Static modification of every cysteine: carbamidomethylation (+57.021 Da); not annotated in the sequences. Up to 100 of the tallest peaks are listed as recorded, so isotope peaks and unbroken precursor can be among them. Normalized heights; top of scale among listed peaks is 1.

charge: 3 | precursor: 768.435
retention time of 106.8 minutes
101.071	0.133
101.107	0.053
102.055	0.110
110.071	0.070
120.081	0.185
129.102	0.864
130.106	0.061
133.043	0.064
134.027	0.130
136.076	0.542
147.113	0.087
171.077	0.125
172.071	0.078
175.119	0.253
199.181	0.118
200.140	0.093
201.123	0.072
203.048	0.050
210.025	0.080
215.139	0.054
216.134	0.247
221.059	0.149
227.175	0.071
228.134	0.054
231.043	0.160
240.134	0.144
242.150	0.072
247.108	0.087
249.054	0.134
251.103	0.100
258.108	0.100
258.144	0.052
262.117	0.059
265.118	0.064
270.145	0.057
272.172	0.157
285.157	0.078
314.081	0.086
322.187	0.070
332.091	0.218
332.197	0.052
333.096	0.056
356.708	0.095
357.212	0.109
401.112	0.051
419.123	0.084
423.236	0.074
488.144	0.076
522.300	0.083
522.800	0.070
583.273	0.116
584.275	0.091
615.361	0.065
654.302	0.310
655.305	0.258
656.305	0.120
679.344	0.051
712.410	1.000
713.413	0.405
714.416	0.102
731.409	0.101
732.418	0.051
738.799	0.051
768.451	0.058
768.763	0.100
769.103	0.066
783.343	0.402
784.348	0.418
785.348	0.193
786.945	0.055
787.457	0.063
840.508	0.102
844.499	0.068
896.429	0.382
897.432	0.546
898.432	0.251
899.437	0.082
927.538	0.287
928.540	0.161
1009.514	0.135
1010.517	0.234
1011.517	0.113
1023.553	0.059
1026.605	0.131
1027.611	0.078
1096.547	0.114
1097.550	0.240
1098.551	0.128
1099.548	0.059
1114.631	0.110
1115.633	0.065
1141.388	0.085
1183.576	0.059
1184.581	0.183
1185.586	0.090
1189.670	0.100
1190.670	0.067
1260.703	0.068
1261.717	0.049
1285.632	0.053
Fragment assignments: 175.12 [y1 +R], 615.36 [y6], 712.41 [y7 +P], 356.71 [y7++], 840.51 [y8 +K], 927.54 [y9 +S], 1026.61 [y10 +V], 1189.67 [y11 +Y], 1260.70 [y12 +A], 786.95 [y15++ +LQA], 258.14 [b2 +KE], 357.21 [b3 +V], 731.41 [b6 +FNI], 844.50 [b7 +L], 522.30 [b9++ +QA], 1114.63 [b10 +A], 240.13 [b2-H2O], 101.11 [a1], 101.07 [immonium Q], 102.06 [immonium E], 120.08 [immonium F], 136.08 [immonium Y], 522.80 [b9++ isotope], 713.41 [y7 isotope], 714.42 [y7 2nd isotope], 732.42 [b6 isotope], 928.54 [y9 isotope], 1027.61 [y10 isotope], 1115.63 [b10 isotope], 1190.67 [y11 isotope], 1261.72 [y12 isotope]
Possible sequences:
  KEVFNILQAAYVSKPGAQLAR (prob. 99%)
Chemical formula: C105H171N29O29 | Calculated mass: 2302.2798 Da | Bonds covered: 12 of 20 | Species: Homo sapiens | Neutral mass: 2302.283 Da | Residues whose order the peaks leave open: K1-E2, F4-I6, Q8-A9, G16-A20

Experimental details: Sample from Homo sapiens. Culture supernatants and isolated exosomes from mock- or RSV-infected epithelial cells; quantitative shotgun proteomics on a Q Exactive. The proteins had been digested by trypsin. The peptide ions were fragmented by HCD.